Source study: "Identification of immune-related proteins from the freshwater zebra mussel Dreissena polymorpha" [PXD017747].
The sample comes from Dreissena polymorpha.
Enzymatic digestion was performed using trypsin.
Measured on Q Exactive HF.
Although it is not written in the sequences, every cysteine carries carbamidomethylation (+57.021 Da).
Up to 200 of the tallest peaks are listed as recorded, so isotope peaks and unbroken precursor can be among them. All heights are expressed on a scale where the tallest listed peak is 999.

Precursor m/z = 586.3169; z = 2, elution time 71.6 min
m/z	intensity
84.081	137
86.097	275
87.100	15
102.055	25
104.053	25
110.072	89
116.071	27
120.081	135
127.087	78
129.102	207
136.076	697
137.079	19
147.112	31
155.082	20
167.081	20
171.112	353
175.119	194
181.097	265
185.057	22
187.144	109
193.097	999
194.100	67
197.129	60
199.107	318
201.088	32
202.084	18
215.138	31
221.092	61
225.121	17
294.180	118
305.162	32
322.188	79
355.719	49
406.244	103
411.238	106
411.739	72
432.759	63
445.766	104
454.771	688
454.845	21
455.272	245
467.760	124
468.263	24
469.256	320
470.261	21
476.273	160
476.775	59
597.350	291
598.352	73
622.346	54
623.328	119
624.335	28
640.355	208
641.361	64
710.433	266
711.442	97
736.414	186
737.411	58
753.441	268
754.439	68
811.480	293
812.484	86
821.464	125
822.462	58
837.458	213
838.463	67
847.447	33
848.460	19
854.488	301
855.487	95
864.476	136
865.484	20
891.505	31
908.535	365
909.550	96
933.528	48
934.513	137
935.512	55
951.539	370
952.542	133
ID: no reliable match